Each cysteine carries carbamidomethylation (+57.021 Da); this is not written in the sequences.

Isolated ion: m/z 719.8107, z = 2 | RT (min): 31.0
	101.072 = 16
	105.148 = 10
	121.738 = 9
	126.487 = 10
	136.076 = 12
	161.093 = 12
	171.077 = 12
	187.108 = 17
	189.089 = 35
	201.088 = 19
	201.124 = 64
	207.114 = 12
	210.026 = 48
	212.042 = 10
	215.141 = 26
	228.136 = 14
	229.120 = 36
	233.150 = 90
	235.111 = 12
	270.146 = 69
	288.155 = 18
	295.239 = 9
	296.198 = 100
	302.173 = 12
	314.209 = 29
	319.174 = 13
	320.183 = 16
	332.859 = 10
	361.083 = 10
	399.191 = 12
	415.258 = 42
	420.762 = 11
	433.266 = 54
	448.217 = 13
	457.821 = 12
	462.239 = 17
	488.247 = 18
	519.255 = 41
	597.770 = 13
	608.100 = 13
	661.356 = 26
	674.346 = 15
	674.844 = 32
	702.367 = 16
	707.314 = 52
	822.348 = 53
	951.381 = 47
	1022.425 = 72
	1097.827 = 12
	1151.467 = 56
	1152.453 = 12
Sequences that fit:
* TSVEAEDGMAESGR, probability 99%
Modified residues: none
Calculated monoisotopic mass: 1437.6042 Da
Error: +1.8 ppm
Share of listed intensity explained: 36%
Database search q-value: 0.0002
Species: Marchantia polymorpha
Order taken from the database: T1-S2, G8-M9, S12-R14
Ion assignments: {"a(2)": 161.093, "b(2)-H2O": 171.077, "b(2)": 189.089, "b(3)-H2O": 270.146, "b(3)": 288.155, "y(3)": 319.174, "b(4)-H2O": 399.191, "y(4)": 448.217, "y(5)": 519.255, "y(7)": 707.314, "y(8)": 822.348, "y(9)": 951.381, "y(10)": 1022.425, "y(11)": 1151.467}

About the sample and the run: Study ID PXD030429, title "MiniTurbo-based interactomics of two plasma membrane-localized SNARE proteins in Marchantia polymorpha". Taxon: Marchantia polymorpha. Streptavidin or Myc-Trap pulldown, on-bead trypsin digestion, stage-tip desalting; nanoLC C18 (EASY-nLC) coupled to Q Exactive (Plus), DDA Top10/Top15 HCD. Digest: trypsin. Instrument: Q Exactive; fragmentation: HCD.